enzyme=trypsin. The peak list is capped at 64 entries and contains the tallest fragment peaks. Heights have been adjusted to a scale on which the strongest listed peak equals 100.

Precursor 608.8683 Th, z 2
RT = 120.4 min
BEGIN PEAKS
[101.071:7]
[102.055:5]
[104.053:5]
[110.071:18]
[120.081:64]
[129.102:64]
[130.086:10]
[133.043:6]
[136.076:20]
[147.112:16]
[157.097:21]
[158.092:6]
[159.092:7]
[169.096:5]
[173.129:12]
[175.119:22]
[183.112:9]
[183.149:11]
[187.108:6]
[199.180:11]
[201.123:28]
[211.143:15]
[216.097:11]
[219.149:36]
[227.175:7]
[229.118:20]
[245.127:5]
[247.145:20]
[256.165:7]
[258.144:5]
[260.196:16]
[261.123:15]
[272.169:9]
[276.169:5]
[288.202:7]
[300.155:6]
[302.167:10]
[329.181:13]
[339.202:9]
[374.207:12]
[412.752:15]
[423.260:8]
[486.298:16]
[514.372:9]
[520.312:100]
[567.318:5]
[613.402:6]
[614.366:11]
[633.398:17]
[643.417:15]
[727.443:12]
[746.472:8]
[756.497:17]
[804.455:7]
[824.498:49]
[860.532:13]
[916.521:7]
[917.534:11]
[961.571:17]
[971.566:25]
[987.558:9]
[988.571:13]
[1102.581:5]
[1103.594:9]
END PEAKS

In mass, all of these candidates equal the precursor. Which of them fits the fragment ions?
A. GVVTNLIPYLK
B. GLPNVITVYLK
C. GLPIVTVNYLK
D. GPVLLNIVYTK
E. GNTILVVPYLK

The answer is A. Matched ions (b and y): 8 for A, 3 for B, 3 for C, 1 for D and 4 for E.

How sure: 0.99
Labelled peaks:
ion	m/z
y1	147.112
y2	260.196
y3	423.260
y4	520.312
y5	633.398
y8	961.571
b2	157.097
b3	256.165
y1-NH3	130.086
b4-H2O	339.202
b6-NH3	567.318
a2	129.102
int(TNL)	329.181
int(IPY)	374.207
immonium Y	136.076
Apparently also in the isolation window: FVFPLQTIPR/2 at m/z 609.36, with y1 175.119, b2 247.145, y2 272.169, y5 614.366, y6 727.443, y7 824.498, y8 971.566